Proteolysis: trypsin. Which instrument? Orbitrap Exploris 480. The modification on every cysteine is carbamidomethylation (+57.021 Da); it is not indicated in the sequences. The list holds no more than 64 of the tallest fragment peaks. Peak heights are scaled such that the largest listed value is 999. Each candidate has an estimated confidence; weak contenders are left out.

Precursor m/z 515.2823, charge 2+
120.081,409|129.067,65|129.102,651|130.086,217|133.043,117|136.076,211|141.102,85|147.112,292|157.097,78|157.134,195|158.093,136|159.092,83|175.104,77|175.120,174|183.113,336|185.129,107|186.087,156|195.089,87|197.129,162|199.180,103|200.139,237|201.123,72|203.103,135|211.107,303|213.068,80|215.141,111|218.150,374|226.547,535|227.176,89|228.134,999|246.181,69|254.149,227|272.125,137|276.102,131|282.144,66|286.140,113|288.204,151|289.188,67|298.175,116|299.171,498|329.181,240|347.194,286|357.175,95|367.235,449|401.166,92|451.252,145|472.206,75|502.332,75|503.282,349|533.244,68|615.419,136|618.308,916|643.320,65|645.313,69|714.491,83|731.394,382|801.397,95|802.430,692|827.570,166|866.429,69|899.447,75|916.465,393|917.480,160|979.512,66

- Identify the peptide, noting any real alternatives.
  LNAIDGVQ(+0.98)AK, 99%

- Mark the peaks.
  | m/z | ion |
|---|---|
| 129.102 | y1-18 |
| 130.086 | y1-17 |
| 147.112 | y1 |
| 157.097 | internal GV |
| 157.134 | internal AI-28 |
| 158.093 | internal NA-28 |
| 185.129 | internal AI |
| 186.087 | internal NA |
| 200.139 | a2 |
| 201.123 | y2-17 |
| 211.107 | b2-17 |
| 218.150 | y2 |
| 228.134 | b2 |
| 272.125 | internal DGV |
| 282.144 | b3-17 |
| 286.140 | internal IDG |
| 299.171 | b3 |
| 329.181 | y3-18 |
| 347.194 | y3 |
| 357.175 | internal AIDG |
| 401.166 | internal DGVQ(+0.98) |
| 503.282 | y5 |
| 618.308 | y6 |
| 731.394 | y7 |
| 802.430 | y8 |
| 866.429 | b9-17 |
| 899.447 | y9-17 |
| 916.465 | y9 |

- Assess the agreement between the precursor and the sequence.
  The theoretical value, m/z 515.2824, yields a relative error of -0.2 ppm.

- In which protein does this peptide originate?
  Iron-only hydrogenase system regulator (CBS1_09575, A0ABX5QU34), residues 74 to 83.

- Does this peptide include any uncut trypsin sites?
  No missed cleavages.